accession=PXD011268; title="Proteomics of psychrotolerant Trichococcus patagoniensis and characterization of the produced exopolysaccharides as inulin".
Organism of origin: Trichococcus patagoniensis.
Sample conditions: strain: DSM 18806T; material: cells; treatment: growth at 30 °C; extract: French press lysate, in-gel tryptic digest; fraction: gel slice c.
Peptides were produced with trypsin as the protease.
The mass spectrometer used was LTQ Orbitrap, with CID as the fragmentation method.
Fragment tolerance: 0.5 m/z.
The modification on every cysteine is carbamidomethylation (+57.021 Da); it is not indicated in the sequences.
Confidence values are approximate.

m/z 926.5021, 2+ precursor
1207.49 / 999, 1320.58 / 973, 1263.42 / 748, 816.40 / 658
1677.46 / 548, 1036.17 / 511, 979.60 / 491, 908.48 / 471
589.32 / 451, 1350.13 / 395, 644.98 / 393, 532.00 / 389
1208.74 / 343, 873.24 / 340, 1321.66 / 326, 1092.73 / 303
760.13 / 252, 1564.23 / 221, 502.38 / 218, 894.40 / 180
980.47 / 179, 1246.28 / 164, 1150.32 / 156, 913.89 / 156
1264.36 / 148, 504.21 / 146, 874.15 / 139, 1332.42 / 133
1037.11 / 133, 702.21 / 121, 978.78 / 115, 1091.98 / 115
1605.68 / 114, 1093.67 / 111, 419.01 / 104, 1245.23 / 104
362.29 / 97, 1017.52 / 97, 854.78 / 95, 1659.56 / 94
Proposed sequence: M[Oxidation]VDGIIDLYNLSTLIR, 99%
Mods: oxidation on M1
Molecular formula: C82H138N20O26S
Precursor mass error: +4.6 ppm
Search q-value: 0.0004
Protein's organism: Trichococcus patagoniensis
Observed mass: 1850.990 Da
Residues whose order the peaks leave open: M1-V2, D3-G4, T13-I15
Matched peaks: b(4) at 419.01; y(4) at 502.38; a(5) at 504.21; b(5) at 532.00; y(5) at 589.32; b(6) at 644.98; y(6) at 702.21; b(7) at 760.13; y(7) at 816.40; b(8) at 873.24; b(8)+i at 874.15; y(8) at 979.60; y(8)+i at 980.47; b(9) at 1036.17; b(9)+i at 1037.11; y(9) at 1092.73; y(9)+i at 1093.67; b(10) at 1150.32; y(10) at 1207.49; b(11)-NH3 at 1246.28; b(11) at 1263.42; b(11)+i at 1264.36; y(11) at 1320.58; y(11)+i at 1321.66; b(12)-H2O at 1332.42; y(14) at 1605.68; b(15)-H2O at 1659.56; b(15) at 1677.46